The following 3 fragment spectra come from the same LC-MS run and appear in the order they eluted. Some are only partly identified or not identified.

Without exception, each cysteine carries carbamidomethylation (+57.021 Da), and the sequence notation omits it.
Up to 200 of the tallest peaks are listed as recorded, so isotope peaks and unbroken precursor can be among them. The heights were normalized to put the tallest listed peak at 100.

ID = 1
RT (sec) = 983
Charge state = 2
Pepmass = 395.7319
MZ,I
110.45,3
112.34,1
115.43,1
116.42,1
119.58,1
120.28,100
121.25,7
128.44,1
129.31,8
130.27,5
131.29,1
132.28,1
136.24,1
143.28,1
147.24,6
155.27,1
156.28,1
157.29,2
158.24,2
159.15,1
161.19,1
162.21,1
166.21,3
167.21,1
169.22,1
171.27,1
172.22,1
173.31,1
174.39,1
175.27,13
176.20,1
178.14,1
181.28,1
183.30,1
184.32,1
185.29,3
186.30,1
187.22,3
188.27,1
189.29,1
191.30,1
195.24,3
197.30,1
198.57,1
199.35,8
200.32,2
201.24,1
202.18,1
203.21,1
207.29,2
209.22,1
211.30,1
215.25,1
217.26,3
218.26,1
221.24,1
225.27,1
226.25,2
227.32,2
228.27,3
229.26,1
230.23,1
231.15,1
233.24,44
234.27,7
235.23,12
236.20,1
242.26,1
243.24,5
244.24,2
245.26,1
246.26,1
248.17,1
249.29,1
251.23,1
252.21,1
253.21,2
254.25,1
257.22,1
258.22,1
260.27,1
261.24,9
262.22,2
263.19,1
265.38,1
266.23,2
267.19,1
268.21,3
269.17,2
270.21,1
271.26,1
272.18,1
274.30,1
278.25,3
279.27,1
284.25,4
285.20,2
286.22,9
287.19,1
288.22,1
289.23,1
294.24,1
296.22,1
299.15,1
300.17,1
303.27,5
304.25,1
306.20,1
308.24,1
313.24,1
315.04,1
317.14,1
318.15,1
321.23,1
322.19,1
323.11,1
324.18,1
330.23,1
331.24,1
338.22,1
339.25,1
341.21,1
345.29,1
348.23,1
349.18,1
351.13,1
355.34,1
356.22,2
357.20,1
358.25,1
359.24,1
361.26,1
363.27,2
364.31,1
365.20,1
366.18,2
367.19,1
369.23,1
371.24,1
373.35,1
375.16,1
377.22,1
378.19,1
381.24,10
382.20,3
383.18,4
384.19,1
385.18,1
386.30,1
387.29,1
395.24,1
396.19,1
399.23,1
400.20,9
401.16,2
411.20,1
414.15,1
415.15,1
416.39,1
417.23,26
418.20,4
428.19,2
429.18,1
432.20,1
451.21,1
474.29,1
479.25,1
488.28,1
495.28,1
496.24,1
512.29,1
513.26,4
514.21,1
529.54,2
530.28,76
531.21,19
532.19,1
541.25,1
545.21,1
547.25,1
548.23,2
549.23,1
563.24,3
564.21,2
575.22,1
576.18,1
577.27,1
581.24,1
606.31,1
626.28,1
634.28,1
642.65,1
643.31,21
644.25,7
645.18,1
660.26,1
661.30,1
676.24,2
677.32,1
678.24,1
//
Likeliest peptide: unassigned

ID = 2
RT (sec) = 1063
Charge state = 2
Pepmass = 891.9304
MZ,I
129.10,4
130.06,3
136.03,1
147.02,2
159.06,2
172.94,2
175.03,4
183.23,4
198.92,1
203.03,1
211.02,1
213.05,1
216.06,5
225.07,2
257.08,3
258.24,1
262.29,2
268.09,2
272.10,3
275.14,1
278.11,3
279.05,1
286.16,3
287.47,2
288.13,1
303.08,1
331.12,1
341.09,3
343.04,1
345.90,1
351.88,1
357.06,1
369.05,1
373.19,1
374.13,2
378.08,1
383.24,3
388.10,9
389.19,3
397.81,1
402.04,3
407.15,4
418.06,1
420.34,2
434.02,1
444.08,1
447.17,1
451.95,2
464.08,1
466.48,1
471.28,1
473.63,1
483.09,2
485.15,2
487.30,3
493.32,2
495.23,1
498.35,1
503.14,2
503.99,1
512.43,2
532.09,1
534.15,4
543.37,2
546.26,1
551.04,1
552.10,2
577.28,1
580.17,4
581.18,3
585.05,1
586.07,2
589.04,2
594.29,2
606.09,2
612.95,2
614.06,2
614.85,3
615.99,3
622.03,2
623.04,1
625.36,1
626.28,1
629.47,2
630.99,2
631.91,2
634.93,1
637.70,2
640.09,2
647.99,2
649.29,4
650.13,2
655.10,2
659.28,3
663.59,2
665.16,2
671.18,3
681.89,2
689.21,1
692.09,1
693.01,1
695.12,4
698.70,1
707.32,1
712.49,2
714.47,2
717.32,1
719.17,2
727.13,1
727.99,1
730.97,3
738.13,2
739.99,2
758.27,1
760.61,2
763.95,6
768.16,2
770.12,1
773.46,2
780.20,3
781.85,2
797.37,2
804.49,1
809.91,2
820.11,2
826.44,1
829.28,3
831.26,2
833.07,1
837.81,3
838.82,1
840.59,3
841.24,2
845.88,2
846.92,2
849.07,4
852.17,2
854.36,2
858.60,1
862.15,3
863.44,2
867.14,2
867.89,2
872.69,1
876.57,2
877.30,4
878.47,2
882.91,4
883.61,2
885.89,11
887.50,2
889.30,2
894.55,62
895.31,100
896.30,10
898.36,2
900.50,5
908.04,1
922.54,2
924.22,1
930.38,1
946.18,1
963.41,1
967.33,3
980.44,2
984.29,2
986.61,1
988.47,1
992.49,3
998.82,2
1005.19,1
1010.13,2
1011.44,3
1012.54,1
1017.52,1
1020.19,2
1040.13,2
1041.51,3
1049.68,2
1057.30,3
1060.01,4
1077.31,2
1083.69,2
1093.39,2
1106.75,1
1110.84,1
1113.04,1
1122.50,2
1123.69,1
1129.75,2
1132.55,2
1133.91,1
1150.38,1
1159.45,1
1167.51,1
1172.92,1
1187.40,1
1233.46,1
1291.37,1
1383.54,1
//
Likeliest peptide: no reliable match

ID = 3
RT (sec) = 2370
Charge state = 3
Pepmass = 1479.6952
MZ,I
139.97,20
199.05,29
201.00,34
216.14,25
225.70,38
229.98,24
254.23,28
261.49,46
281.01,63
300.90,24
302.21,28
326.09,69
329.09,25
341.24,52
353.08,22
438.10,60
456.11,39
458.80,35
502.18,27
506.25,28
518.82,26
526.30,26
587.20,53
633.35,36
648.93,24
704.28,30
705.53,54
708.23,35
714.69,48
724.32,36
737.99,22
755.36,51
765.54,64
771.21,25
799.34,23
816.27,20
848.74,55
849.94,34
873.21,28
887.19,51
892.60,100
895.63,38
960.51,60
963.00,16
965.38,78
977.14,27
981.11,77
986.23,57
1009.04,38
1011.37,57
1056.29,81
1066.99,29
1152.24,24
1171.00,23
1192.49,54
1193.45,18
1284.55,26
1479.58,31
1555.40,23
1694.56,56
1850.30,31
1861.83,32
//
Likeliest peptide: no confident match

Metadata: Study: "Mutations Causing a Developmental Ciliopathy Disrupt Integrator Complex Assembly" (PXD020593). Species in the dataset: Drosophila melanogaster and Homo sapiens. The study identifies INTS13 germline variants in families with an oral-facial-digital ciliopathy and tests how they affect Integrator complex assembly. These runs are affinity pull-downs from nuclear extracts of S2 cells expressing tagged wild-type INTS13, the two patient-derived INTS13 variants, or INTS15, compared with control pull-downs, to identify co-purifying Integrator subunits. Conditions of this sample: strain: S2. The digest was prepared with trypsin. MS instrument: Orbitrap Fusion. Expect fragment mass errors of up to 0.5 m/z.